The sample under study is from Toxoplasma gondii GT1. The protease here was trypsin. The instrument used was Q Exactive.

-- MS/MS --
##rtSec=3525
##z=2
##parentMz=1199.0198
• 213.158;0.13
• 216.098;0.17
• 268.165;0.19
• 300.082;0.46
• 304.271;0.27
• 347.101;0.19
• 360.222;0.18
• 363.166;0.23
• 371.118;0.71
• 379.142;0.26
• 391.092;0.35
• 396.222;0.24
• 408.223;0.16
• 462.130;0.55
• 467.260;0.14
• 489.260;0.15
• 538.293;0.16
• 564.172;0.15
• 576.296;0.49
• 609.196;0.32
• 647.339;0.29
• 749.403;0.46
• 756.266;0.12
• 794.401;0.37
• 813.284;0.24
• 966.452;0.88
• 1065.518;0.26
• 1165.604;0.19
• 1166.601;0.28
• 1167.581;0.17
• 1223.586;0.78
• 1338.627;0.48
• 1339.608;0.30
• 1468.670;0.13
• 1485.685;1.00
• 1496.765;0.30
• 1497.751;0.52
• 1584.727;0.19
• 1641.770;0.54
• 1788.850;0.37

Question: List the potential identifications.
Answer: DDC[+57.0215]AFFGVFDGTVGDFASENVK
ID confidence: very strong, 99%
Not ruled out: none

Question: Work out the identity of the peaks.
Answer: y14 (1485.685), y9 (966.452), y12 (1223.586), b4 (462.130), y16 (1641.770), y5 (576.296), y13 (1338.627), y7 (794.401), y17 (1788.850), b3 (391.092), b5 (609.196), y6 (647.339), y10 (1065.518), internal-C[+57.0215]AF (379.142), b7 (813.284), internal-DC[+57.0215]A (347.101), y3 (360.222), y4 (489.260), y14-NH3 (1468.670), b6 (756.266)

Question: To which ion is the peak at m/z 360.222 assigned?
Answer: For m/z 360.222, the assignment is y3: the last 3 residues (NVK), charge 1+.